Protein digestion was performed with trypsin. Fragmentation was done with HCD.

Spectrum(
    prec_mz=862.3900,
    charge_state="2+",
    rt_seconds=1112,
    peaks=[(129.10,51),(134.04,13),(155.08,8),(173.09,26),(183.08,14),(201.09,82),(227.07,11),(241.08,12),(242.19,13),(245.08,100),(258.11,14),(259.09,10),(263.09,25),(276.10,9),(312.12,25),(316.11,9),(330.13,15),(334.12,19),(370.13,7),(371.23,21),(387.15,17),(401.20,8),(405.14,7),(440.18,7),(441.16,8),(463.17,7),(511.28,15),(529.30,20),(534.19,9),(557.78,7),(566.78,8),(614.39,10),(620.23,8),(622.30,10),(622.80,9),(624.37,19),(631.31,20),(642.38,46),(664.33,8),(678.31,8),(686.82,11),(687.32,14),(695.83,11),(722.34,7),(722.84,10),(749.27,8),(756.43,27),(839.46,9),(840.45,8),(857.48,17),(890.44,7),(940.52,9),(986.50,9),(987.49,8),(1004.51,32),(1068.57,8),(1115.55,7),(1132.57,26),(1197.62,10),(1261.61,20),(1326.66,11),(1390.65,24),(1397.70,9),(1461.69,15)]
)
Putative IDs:
1) KLEGTINTM(ox)QEEAED, 99%
Modifications: oxidation on M9
Formula: C69H114N18O31S
Error: +2.1 ppm
Explained intensity: 87%
Backbone bonds with an ion: 12 of 14
Precursor neutral mass: 1722.765 Da
Specificity: one end was not made by the enzyme
Explained peaks:
y2-18 245.08
int(EA) 201.09
b6 642.38
b9 1004.51
b7 756.43
int(EA-28) 173.09
b10 1132.57
y2 263.09
int(EEA-18) 312.12
b12 1390.65
b3 371.23
b11 1261.61
b5 529.30
b11(2+) 631.31
y3 334.12
b6-18 624.37
b8 857.48
int(QEE) 387.15
b13 1461.69
int(EEA) 330.13
b5-18 511.28
int(QE) 258.11
int(EA-18) 183.08
b12-17(2+) 687.32
b2 242.19
y1 134.04
int(EE-18) 241.08
b12(2+) 695.83
b12-64 1326.66
b12-18(2+) 686.82
b13-17(2+) 722.84
int(EE) 259.09
b11-64 1197.62
a6 614.39
b11-18(2+) 622.30
y3-18 316.11
b9-18 986.50
b11-17(2+) 622.80
b13-64 1397.70
int(M(ox)Q) 276.10
b8-18 839.46
int(M(ox)QEE) 534.19
int(LEGT) 401.20
b9-17 987.49
b10(2+) 566.78
b10-64 1068.57
b8-17 840.45
int(M(ox)QE) 405.14
y4 463.17
b10-18(2+) 557.78
b13-18(2+) 722.34
b10-17 1115.55